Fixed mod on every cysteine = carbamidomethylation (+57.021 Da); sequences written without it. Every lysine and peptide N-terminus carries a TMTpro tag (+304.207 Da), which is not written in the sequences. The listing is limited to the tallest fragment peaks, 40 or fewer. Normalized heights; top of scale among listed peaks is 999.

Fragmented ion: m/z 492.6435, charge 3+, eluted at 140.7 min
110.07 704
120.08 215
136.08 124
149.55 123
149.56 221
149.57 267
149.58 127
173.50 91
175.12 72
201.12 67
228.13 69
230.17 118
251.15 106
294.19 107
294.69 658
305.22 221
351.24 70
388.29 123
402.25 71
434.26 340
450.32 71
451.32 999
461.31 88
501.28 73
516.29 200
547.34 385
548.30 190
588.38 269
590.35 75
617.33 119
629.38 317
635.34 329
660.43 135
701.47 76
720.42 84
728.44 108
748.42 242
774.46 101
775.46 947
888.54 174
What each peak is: 451.32: y1 +K | 588.38: y2 +H | 294.69: y2 2+ | 701.47: y3 +L | 351.24: y3 2+ | 434.26: b1 +E | 547.34: b2 +L | 660.43: b3 +L | 775.46: b4 +D | 888.54: b5 +L | 251.15: internal LH | 110.07: imm H | 305.22: tag ion
Best hit: ELLDLHK [almost certain, 99%]
Chemical formula: C55[13C]14H116N12[15N]4O18; Mass error: +5.6 ppm; Explained intensity: 57%; Bond coverage: 6 of 6; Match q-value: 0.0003; Species: Mus musculus; Precursor neutral mass: 1474.909 Da; Order not shown by the fragments: none

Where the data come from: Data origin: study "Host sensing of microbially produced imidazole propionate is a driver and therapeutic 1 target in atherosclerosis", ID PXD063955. Organism(s): Mus musculus. Proteins were cut into peptides with trypsin. Spectra were acquired by HCD fragmentation; the instrument was Orbitrap Fusion.